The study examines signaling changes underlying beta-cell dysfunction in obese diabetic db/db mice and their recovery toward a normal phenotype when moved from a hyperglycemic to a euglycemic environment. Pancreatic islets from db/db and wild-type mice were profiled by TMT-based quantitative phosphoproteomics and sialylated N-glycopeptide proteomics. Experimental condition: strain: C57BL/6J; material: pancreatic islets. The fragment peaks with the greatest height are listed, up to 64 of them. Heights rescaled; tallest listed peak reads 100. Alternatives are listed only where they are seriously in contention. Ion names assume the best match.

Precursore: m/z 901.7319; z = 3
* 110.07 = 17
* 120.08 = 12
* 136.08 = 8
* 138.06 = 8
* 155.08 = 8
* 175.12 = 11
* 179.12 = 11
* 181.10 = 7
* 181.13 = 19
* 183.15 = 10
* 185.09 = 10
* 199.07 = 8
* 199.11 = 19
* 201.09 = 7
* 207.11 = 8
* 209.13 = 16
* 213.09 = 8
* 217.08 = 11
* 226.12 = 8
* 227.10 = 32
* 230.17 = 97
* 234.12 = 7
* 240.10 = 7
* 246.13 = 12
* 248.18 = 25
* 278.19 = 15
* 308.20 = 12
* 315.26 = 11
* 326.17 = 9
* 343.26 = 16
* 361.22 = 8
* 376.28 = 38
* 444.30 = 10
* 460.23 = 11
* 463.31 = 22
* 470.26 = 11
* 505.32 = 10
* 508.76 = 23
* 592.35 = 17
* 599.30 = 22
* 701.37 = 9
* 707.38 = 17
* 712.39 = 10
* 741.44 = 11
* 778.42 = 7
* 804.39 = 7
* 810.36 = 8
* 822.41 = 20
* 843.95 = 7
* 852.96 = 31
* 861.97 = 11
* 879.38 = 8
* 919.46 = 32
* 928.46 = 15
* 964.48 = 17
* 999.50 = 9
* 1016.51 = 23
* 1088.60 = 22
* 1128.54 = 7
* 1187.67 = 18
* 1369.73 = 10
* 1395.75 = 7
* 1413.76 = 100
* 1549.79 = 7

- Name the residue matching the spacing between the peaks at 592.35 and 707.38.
  The difference is 115.03, which corresponds to aspartate (D), residue mass 115.03.

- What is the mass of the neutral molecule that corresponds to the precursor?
  The m/z less the proton mass (1.00728), all multiplied by 3, is 2702.174 Da.

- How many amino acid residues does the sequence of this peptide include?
  Peptide length = 20 residues.

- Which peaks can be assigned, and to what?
  230.17,whole tag
376.28,y1
460.23,y6 2+
463.31,y2
470.26,b3-H3PO4
508.76,y7 2+
592.35,y3
599.30,b4-H3PO4
707.38,y4
712.39,b5-H3PO4
804.39,y5-H2O
810.36,b5
822.41,y5
879.38,b6-H2O
919.46,y6
928.46,b7-H3PO4
999.50,b8-H3PO4
1016.51,y7
1128.54,b9-H3PO4

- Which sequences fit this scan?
  [TMT6plex]-GNS[Phospho]ELSEAENMDTPPDDESK[TMT6plex]
Certainty: confident

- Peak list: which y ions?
  y1, y2, y3, y4, y5, y6 and y7.

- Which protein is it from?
  Interleukin enhancer-binding factor 3 (Ilf3, Q9Z1X4), residues 55 to 74.